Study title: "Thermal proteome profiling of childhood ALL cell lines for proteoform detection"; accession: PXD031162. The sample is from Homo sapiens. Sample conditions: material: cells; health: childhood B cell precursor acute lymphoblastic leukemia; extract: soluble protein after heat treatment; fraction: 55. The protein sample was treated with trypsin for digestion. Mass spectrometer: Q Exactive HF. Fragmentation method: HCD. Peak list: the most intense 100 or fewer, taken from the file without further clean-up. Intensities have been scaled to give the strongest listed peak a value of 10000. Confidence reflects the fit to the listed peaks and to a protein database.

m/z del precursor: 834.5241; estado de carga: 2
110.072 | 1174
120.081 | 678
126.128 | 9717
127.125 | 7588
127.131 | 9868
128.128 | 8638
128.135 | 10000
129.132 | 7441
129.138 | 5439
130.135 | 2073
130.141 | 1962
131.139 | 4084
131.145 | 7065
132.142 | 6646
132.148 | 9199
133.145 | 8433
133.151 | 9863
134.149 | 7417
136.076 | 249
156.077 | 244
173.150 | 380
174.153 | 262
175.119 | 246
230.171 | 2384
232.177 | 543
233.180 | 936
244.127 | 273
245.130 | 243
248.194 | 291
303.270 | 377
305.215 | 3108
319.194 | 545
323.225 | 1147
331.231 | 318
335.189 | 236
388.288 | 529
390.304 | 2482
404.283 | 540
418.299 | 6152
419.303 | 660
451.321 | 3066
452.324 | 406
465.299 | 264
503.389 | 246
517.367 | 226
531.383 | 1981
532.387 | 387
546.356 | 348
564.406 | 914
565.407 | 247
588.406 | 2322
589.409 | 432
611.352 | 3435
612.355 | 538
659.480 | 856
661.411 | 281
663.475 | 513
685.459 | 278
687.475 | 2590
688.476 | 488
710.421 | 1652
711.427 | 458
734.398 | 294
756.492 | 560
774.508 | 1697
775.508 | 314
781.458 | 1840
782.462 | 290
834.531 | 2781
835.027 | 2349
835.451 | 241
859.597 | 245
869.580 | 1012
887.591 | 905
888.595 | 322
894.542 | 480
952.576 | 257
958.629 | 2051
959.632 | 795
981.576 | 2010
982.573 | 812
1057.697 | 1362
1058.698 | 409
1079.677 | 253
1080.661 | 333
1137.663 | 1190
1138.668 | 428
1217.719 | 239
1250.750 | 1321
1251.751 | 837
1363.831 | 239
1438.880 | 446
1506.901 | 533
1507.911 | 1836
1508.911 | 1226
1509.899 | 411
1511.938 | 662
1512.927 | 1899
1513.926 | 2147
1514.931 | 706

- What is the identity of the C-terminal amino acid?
  Lysine (K)

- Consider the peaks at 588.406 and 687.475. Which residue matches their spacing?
  A difference of 99.069 is observed; it matches valine (V), residue mass 99.068.

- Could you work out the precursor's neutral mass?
  (m/z − 1.00728) × 2 = 1667.034 Da.

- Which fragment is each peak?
  451.321 -> y1, 611.352 -> y2, 710.421 -> y3, 781.458 -> y4, 894.542 -> y5, 981.576 -> y6, 1137.663 -> y8, 1250.750 -> y9, 418.299 -> b1, 531.383 -> b2, 588.406 -> b3, 687.475 -> b4, 774.508 -> b5, 887.591 -> b6, 958.629 -> b7, 1057.697 -> b8, 1217.719 -> b9, 756.492 -> b5-H2O, 869.580 -> b6-H2O, 390.304 -> a1, 503.389 -> a2, 659.480 -> a4, 859.597 -> a6, 305.215 -> intact tag, 126.128 -> reporter, 127.125 -> reporter, 127.131 -> reporter, 128.128 -> reporter, 128.135 -> reporter, 129.132 -> reporter, 129.138 -> reporter, 130.135 -> reporter, 130.141 -> reporter, 131.139 -> reporter, 131.145 -> reporter, 132.142 -> reporter, 132.148 -> reporter, 133.145 -> reporter, 133.151 -> reporter, 134.149 -> reporter, 419.303 -> b1 isotope, 452.324 -> y1 isotope, 532.387 -> b2 isotope, 589.409 -> b3 isotope, 612.355 -> y2 isotope, 688.476 -> b4 isotope, 711.427 -> y3 isotope, 775.508 -> b5 isotope, 782.462 -> y4 isotope, 888.595 -> b6 isotope, 959.632 -> b7 isotope, 982.573 -> y6 isotope, 1058.698 -> b8 isotope, 1138.668 -> y8 isotope, 1251.751 -> y9 isotope

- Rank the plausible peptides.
  (tmtpro)-ILGVSLAVC(cam)K(tmtpro) (99%)

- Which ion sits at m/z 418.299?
  Peak m/z 418.299 -> b1: the first residue (I), charge 1+.